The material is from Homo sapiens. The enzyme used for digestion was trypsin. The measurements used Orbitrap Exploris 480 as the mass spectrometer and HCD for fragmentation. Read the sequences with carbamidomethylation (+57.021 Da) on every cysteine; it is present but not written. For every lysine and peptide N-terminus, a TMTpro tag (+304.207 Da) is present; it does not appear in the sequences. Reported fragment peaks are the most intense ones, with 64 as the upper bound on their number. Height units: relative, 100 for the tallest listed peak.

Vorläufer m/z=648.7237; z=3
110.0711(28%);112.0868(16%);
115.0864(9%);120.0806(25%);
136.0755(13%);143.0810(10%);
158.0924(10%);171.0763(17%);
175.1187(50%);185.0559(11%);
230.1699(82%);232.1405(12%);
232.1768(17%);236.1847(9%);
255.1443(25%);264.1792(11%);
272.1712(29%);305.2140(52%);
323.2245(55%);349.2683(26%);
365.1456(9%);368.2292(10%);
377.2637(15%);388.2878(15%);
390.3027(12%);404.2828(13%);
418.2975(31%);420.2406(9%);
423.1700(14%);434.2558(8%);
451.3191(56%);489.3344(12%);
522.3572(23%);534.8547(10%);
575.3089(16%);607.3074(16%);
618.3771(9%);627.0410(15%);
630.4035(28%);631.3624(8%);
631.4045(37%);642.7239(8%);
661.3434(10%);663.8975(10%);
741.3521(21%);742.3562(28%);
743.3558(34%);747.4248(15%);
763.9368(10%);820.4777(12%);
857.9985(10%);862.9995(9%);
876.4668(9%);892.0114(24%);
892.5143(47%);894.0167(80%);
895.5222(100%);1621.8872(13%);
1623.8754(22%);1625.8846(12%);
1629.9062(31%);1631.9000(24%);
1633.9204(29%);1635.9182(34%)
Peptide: LAEEENKAK
Est. probability: 90%
Runners-up: none close
PTMs: only the fixed ones; Molecular formula: C67[13C]21H149N15[15N]6O26; Theoretical neutral mass: 1943.1509 Da; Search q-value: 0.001; Protein's organism: Homo sapiens; Measured neutral mass: 1943.149 Da; Residues whose order the peaks leave open: N6-K7
Fragment matches:
y1: 451.3191
intact tag: 305.2140
b1: 418.2975
y2: 522.3572
b4: 747.4248
a1: 390.3027
b2: 489.3344
y4²⁺: 534.8547
y8²⁺: 763.9368
y6²⁺: 663.8975
b3: 618.3771
b5: 876.4668
parent-H2O³⁺: 642.7239